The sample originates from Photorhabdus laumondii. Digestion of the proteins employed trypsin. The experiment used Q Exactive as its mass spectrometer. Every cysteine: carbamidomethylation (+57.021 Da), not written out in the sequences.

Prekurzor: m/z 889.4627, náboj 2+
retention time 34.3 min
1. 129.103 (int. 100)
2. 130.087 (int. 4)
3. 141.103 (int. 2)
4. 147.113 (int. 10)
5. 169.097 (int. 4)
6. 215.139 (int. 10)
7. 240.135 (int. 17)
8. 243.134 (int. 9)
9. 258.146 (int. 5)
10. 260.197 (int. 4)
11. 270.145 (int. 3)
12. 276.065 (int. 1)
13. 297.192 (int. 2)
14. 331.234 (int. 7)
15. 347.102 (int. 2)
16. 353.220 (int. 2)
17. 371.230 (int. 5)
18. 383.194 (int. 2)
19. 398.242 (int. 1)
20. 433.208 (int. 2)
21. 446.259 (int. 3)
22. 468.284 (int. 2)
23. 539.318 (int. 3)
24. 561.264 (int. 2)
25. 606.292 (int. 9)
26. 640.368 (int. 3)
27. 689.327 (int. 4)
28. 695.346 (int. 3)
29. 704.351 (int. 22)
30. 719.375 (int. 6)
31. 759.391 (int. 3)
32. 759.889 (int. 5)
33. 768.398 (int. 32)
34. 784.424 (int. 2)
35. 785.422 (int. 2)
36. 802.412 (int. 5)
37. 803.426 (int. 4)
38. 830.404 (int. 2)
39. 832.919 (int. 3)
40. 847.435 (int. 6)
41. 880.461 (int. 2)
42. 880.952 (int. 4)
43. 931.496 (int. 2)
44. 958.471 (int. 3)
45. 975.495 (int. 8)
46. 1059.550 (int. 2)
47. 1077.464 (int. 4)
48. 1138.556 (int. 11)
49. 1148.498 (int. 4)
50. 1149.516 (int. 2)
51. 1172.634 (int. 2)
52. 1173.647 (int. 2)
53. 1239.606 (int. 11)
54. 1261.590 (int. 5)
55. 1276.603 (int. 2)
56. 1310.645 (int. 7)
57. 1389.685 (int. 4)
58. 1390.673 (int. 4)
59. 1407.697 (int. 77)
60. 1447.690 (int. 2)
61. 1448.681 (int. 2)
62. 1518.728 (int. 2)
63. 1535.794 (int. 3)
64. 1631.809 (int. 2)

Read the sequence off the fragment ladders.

The precursor appears at m/z 889.4627 with charge 2+; its neutral mass is 1776.911 Da.

y-ion series, C-terminus onward, starting at 19.018 (water plus a proton):
y1 147.113: +128.095 = K
y2 260.197: +113.084 = L/I
y3 331.234: +71.037 = A
y4 446.259: +115.025 = D
y5 606.292: +160.033 = C(+57.02)
y6 719.375: +113.083 = L/I
y7 847.435: +128.060 = Q
y8 975.495: +128.060 = Q
y9 1138.556: +163.061 = Y
y10 1239.606: +101.050 = T
y11 1310.645: +71.039 = A
y12 1407.697: +97.052 = P
y13 1535.794: +128.097 = K
Subtract the last y ion from the whole peptide (MH+): 242.12 = a gap consistent with E + L/I, or K + N

b series | from N-terminus | start H+ (1.007):
b2 243.134: +242.127 = a gap consistent with E + L/I, or K + N
b3 371.230: +128.096 = K
b4 468.284: +97.054 = P
b5 539.318: +71.034 = A
b6 640.368: +101.050 = T
b7 803.426: +163.058 = Y
b8 931.496: +128.070 = Q
b9 1059.550: +128.054 = Q
b10 1172.634: +113.084 = L/I
b12 1447.690: +275.056 = a gap consistent with C(+57.02) + D
b13 1518.728: +71.038 = A
b14 1631.809: +113.081 = L/I
MH+ - H2O - last b ion: 128.10 = K

So far the sequence reads [gap 242.127]KPATYQQLCDALK, with masses in place of the unread parts. I and L are not distinguished.

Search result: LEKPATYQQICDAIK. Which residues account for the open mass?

242.127 = LE (calculated 242.127)
Total: 1776.908 Da calculated, 1776.911 Da from the precursor.

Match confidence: confident
Peaks accounted for: {"129.10": "y1-18", "130.09": "y1-17", "141.10": "PA-28 internal", "147.11": "y1", "169.10": "PA internal", "215.14": "a2", "240.14": "EK-18 internal", "243.13": "b2", "258.15": "EK internal", "260.20": "y2", "270.15": "PAT internal", "276.07": "CD internal", "297.19": "KPA internal", "331.23": "y3", "347.10": "CDA internal", "353.22": "b3-18", "371.23": "b3", "398.24": "KPAT internal", "433.21": "PATY internal", "446.26": "y4", "468.28": "b4", "539.32": "b5", "561.26": "y9-17^2+", "606.29": "y5", "640.37": "b6", "689.33": "PATYQQ internal", "695.35": "y12-18^2+", "704.35": "y12^2+", "719.38": "y6", "759.39": "y13-18^2+", "759.89": "y13-18^2+ isotope", "768.40": "y13^2+", "785.42": "b7-18", "803.43": "b7", "830.40": "y7-17", "832.92": "y14^2+", "847.44": "y7", "880.46": "prec-18^2+", "880.95": "prec-17^2+", "931.50": "b8", "958.47": "y8-17", "975.50": "y8", "1059.55": "b9", "1138.56": "y9", "1172.63": "b10", "1173.65": "b10 isotope", "1239.61": "y10", "1310.65": "y11", "1389.69": "y12-18", "1390.67": "y12-17", "1407.70": "y12", "1447.69": "b12", "1448.68": "b12 isotope", "1518.73": "b13", "1535.79": "y13", "1631.81": "b14"}